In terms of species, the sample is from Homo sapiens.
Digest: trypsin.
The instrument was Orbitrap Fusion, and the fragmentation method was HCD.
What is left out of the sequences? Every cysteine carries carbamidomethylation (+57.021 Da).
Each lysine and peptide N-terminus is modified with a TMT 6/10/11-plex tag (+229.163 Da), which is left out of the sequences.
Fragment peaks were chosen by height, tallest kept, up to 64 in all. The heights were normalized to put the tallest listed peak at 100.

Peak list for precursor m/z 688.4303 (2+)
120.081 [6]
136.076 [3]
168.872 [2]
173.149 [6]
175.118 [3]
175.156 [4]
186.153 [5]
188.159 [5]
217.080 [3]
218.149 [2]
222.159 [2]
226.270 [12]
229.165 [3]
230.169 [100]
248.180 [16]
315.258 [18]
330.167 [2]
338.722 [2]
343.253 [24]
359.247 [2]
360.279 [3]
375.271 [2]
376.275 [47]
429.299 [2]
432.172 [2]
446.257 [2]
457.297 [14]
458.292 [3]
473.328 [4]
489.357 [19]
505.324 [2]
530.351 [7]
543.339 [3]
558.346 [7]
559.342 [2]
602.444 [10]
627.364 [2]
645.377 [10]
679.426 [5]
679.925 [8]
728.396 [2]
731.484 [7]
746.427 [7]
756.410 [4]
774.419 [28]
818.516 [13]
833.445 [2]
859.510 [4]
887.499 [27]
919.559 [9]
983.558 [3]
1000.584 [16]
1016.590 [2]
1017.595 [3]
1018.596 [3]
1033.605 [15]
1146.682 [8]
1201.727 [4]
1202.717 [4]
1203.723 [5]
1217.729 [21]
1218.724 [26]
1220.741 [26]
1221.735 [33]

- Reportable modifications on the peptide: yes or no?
  No modifications to list.

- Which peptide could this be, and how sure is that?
    LNTSELIK (confidence 0.99)

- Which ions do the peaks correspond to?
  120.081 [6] [none]
136.076 [3] [none]
168.872 [2] [none]
173.149 [6] [none]
175.118 [3] [none]
175.156 [4] [none]
186.153 [5] [none]
188.159 [5] [none]
217.080 [3] [int. SE]
218.149 [2] [none]
222.159 [2] [none]
226.270 [12] [none]
229.165 [3] [none]
230.169 [100] [tag ion]
248.180 [16] [none]
315.258 [18] [a1]
330.167 [2] [int. SEL]
338.722 [2] [none]
343.253 [24] [b1]
359.247 [2] [y1-NH3]
360.279 [3] [none]
375.271 [2] [none]
376.275 [47] [y1]
429.299 [2] [a2]
432.172 [2] [int. NTSE]
446.257 [2] [none]
457.297 [14] [b2]
458.292 [3] [none]
473.328 [4] [none]
489.357 [19] [y2]
505.324 [2] [none]
530.351 [7] [a3]
543.339 [3] [none]
558.346 [7] [b3]
559.342 [2] [none]
602.444 [10] [y3]
627.364 [2] [b4-H2O]
645.377 [10] [b4]
679.426 [5] [precursor-H2O++]
679.925 [8] [precursor-NH3++]
728.396 [2] [none]
731.484 [7] [y4]
746.427 [7] [a5]
756.410 [4] [b5-H2O]
774.419 [28] [b5]
818.516 [13] [y5]
833.445 [2] [none]
859.510 [4] [a6]
887.499 [27] [b6]
919.559 [9] [y6]
983.558 [3] [b7-NH3]
1000.584 [16] [b7]
1016.590 [2] [y7-NH3]
1017.595 [3] [none]
1018.596 [3] [none]
1033.605 [15] [y7]
1146.682 [8] [none]
1201.727 [4] [none]
1202.717 [4] [none]
1203.723 [5] [none]
1217.729 [21] [none]
1218.724 [26] [none]
1220.741 [26] [none]
1221.735 [33] [none]